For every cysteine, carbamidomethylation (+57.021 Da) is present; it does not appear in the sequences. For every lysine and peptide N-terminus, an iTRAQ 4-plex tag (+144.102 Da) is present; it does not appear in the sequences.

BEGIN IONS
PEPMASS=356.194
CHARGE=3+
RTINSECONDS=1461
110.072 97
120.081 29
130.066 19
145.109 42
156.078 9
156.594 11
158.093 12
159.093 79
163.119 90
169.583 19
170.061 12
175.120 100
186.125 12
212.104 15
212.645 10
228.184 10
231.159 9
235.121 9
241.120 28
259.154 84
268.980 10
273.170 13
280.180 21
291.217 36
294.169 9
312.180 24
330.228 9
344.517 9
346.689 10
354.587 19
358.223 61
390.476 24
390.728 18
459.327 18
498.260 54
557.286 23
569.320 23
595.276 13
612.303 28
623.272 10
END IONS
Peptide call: NVPNWHR (secure, 99%)
Formula: C45[13C]3H71N16[15N]O11
Calculated monoisotopic mass: 1065.5590 Da
Explained intensity: 62%
Cleavages seen: 6 of 6
From protein: GTP-binding nuclear protein Ran (RAN, P62826)
Protein positions: 100-106
Order not fixed by the main ion series: none
Peak identities: H immonium (110.072) | tag ion (145.109) | y2^2+ (156.594) | y1-17 (158.093) | W immonium (159.093) | y1 (175.120) | internal PN (212.104) | a1 (231.159) | y3-17^2+ (241.120) | b1 (259.154) | y2-18 (294.169) | y2 (312.180) | a2 (330.228) | b2 (358.223) | y3 (498.260) | b4 (569.320) | y4-17 (595.276) | y4 (612.303)

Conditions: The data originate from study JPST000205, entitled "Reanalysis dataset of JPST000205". The sample originates from Homo sapiens. Sample details: strain: HCT116; material: cells; health: colorectal cancer; itraq mix: metastatic clone (116, 117) vs non-metastatic parent clone (114, 115). Peptides were generated by digestion with trypsin. The instrument used was LTQ Orbitrap Velos.